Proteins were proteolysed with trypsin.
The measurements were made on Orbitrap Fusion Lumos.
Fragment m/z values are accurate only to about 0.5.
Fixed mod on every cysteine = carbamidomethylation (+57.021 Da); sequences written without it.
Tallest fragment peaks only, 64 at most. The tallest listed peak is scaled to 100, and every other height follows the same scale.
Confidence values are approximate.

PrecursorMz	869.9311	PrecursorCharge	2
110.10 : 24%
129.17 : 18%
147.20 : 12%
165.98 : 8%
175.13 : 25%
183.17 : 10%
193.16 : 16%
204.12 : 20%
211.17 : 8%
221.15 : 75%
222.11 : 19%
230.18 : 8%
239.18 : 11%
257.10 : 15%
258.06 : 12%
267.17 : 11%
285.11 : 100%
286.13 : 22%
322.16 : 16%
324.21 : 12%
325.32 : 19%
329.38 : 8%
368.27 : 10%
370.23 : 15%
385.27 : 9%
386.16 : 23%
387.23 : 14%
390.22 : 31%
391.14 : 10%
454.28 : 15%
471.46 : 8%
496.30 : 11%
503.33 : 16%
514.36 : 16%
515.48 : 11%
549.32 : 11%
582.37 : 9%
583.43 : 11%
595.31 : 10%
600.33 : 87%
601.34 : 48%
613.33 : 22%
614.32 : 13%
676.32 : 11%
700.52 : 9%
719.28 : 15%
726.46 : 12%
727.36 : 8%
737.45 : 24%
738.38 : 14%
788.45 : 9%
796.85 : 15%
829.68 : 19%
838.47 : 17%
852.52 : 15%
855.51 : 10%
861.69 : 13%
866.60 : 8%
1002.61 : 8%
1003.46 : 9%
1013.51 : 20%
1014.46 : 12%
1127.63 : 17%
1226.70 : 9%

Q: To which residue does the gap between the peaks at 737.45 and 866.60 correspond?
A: Measured gap 129.15 versus residue mass 129.04: a match to glutamate (E).

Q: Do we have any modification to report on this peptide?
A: Yes, as follows: oxidation on M1.

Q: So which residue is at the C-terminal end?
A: K, that is, lysine.

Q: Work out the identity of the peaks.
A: {"147.20": "y(1)+ +K", "390.22": "y(3)+ +NE", "503.33": "y(4)+ +L", "600.33": "y(5)+ +P", "737.45": "y(6)+ +H", "866.60": "y(7)+ +E", "1013.51": "y(8)+ +F", "285.11": "b(2)+ +M[+15.9949]H", "386.16": "b(3)+ +T", "514.36": "b(4)+ +Q", "613.33": "b(5)+ +V", "726.46": "b(6)+ +L", "1002.61": "b(8)+ +FE", "129.17": "y(1)-H2O+", "582.37": "y(5)-H2O+", "267.17": "b(2)-H2O+", "496.30": "b(4)-H2O+", "595.31": "b(5)-H2O+", "855.51": "b(7)-H2O+", "257.10": "a(2)+", "110.10": "immonium H", "391.14": "y(3)+ 13C", "738.38": "y(6)+ 13C", "1014.46": "y(8)+ 13C"}

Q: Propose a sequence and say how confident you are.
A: M[+15.9949]HTQVLFEHPLNEK
Certainty: 0.99

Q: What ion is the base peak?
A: What appears at m/z 285.11 is b(2)+, namely the first 2 residues (MH), charge 1+.

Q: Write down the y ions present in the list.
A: y1, y3, y4, y5, y6, y7 and y8.